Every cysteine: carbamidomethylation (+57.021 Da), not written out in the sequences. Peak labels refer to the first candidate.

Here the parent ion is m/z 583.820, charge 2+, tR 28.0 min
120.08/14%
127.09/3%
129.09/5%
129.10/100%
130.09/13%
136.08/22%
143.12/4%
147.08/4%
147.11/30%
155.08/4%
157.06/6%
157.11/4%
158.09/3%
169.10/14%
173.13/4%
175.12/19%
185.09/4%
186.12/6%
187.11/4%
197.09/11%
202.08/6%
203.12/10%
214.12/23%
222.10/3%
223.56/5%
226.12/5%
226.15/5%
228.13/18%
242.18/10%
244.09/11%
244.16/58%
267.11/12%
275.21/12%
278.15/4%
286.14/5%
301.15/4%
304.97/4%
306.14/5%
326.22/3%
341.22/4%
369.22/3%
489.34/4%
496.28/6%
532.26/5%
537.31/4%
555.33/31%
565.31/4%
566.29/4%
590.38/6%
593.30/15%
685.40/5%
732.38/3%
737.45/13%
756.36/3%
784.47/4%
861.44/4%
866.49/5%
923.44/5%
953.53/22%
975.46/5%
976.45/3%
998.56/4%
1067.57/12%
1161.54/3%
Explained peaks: y1 +K (147.11), y2 +K (275.21), y4 +TL (489.34), y5 +T (590.38), y6 +F (737.45), y7 +E (866.49), y8 +S (953.53), y9 +N (1067.57), b2 +VN (214.12), b3 +S (301.15), y1-H2O (129.10), y1-NH3 (130.09), b2-NH3 (197.09), a2 (186.12), imm(F) (120.08)
Suggested sequence: VNSEFTTLKK 0.99
Formula: C52H87N13O17
Calculated monoisotopic mass: 1165.6343 Da
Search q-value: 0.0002
Protein: Polynucleotide 5'-hydroxyl-kinase NOL9 (Nol9, Q3TZX8)
Order taken from the database: T7-L8

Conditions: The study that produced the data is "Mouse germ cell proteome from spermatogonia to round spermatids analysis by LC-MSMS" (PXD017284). The sample analysed here came from Mus musculus. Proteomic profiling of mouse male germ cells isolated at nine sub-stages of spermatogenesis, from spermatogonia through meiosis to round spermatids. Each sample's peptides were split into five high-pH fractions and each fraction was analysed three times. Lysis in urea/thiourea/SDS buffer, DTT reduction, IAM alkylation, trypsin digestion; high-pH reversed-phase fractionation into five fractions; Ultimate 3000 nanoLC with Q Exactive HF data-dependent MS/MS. Experimental condition: material: male germ cells; fraction: fraction 3. For digestion, trypsin was used. How were the spectra acquired? On Q Exactive HF, using HCD.